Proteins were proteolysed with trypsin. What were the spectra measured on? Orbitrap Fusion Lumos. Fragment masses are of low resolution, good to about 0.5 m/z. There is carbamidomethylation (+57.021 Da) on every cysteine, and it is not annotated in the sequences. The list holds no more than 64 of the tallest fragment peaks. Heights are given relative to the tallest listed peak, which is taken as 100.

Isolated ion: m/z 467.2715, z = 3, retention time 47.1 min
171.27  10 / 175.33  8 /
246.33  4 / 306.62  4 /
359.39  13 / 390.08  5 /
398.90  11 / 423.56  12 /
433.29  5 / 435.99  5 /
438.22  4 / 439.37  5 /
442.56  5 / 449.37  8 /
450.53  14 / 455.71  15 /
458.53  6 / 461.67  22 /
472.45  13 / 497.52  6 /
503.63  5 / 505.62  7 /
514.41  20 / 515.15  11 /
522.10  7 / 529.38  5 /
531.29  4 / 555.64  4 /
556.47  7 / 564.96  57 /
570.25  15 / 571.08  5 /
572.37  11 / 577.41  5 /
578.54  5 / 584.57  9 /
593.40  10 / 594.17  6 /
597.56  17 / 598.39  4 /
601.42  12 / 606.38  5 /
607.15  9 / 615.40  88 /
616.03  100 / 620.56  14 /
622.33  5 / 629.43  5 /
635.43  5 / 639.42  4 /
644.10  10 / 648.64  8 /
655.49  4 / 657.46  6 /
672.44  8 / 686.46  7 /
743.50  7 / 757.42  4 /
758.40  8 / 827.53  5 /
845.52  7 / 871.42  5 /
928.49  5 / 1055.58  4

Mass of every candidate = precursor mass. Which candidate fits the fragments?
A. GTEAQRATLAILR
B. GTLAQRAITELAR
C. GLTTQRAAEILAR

Answer: C, GLTTQRAAEILAR.

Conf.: 0.99
Fragment assignments:
mz,ion
175.33,y1
246.33,y2
359.39,y3
472.45,y4
601.42,y5
672.44,y6
743.50,y7
450.53,y8++
514.41,y9++
564.96,y10++
615.40,y11++
171.27,b2
657.46,b6
584.57,y5-NH3
655.49,y6-NH3
461.67,p-H2O+++